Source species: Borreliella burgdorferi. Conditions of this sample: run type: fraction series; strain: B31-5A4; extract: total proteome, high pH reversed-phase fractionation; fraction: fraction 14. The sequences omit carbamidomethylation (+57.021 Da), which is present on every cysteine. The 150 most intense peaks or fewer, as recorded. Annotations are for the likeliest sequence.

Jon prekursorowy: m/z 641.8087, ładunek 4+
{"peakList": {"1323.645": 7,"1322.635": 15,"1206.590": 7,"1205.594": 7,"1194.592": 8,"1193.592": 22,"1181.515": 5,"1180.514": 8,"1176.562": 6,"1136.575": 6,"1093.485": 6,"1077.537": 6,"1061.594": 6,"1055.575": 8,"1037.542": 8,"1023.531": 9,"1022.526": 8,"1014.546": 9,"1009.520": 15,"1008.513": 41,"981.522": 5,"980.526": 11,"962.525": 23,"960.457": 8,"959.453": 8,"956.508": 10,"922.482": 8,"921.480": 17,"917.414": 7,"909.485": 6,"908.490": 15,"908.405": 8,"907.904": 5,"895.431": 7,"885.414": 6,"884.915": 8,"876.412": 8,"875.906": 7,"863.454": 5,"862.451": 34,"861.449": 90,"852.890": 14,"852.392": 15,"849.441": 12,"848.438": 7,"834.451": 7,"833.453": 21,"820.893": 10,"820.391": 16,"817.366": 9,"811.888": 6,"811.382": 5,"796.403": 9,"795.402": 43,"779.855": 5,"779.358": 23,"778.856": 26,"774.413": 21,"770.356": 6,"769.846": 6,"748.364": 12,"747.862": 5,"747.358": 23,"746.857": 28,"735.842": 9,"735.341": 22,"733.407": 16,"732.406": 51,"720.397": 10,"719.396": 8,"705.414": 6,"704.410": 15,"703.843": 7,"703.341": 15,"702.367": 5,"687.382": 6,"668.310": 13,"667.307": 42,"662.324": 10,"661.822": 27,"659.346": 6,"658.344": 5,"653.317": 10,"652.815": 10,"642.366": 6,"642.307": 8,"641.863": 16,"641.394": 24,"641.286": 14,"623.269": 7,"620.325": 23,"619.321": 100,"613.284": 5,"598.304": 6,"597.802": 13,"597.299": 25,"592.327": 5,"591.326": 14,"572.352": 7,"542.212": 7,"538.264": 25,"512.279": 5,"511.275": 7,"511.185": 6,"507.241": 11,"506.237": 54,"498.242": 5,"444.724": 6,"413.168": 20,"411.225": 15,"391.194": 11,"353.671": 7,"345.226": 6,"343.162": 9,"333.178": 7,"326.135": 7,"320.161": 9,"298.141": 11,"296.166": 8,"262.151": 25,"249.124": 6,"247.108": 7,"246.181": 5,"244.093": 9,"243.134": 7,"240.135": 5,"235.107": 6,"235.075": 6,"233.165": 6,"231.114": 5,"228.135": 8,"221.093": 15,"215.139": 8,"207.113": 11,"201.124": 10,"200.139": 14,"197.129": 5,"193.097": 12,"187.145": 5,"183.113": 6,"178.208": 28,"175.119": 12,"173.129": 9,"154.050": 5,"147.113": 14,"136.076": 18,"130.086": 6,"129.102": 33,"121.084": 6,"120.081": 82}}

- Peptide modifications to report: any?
  Yes. Mods: oxidation on M10.

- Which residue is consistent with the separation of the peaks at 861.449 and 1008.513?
  The difference is 147.064, which corresponds to phenylalanine (F), residue mass 147.068.

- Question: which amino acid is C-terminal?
  Arginine (R).

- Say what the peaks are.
  175.119 [y1 +R]; 262.151 [y2 +S]; 391.194 [y3 +E]; 538.264 [y4 +F]; 667.307 [y5 +E]; 795.402 [y6 +K]; 908.490 [y7 +L]; 1022.526 [y8 +N]; 1136.575 [y9 +N]; 1193.592 [y10 +G]; 597.299 [y10^2]; 1322.635 [y11 +E]; 661.822 [y11^2]; 735.341 [y12^2 +M(+15.99)]; 778.856 [y13^2 +S]; 852.392 [y14^2 +F]; 506.237 [b4]; 619.321 [b5 +I]; 732.406 [b6 +I]; 861.449 [b7 +E]; 1008.513 [b8 +F]; 1176.562 [y10-NH3]; 652.815 [y11-H2O^2]; 703.341 [y12-CH4SO^2]; 746.857 [y13-CH4SO^2]; 769.846 [y13-H2O^2]; 820.391 [y14-CH4SO^2]; 907.904 [y15-H2O^2]; 908.405 [y15-NH3^2]; 1077.537 [b9-H2O]; 613.284 [b10-NH3^2]; 591.326 [a5]; 704.410 [a6]; 833.453 [a7]; 980.526 [a8]; 200.139 [NL-CO internal]; 207.113 [FS-CO internal]; 215.139 [EI-CO internal]; 228.135 [NL internal]; 235.075 [SM(+15.99) internal]; 235.107 [FS internal]; 243.134 [EI internal]; 511.185 [EFSM(+15.99) internal]; 120.081 [imm. F]; 136.076 [imm. Y]; 121.084 [imm. F iso1]; 507.241 [b4 iso1]; 592.327 [a5 iso1]; 597.802 [y10^2 iso1]; 598.304 [y10^2 iso2]; 620.325 [b5 iso1]; 653.317 [y11-H2O^2 iso1]; 662.324 [y11^2 iso1]; 668.310 [y5 iso1]; 703.843 [y12-CH4SO^2 iso1]; 705.414 [a6 iso1]; 733.407 [b6 iso1]; 735.842 [y12^2 iso1]; 747.358 [y13-CH4SO^2 iso1]; 747.862 [y13-CH4SO^2 iso2]; 770.356 [y13-H2O^2 iso1]; 779.358 [y13^2 iso1]; 779.855 [y13^2 iso2]; 796.403 [y6 iso1]; 820.893 [y14-CH4SO^2 iso1]; 834.451 [a7 iso1]; 852.890 [y14^2 iso1]; 862.451 [b7 iso1]; 863.454 [b7 iso2]; 909.485 [y7 iso1]; 981.522 [a8 iso1]; 1009.520 [b8 iso1]; 1023.531 [y8 iso1]; 1194.592 [y10 iso1]; 1323.645 [y11 iso1]

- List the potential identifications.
  GRYEIIEFSM(+15.99)EGNNLKEFESR (confidence 0.99)

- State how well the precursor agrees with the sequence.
  The calculated m/z equals 641.8076; accordingly, the error equals +1.7 ppm.

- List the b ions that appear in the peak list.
  b4, b5, b6, b7 and b8.

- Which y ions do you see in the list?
  y1, y2, y3, y4, y5, y6, y7, y8, y9, y10, y11, y12, y13 and y14.

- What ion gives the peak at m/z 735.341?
  The ion observed at m/z 735.341 is y12^2. It represents the last 12 residues (MEGNNLKEFESR), charge 2+.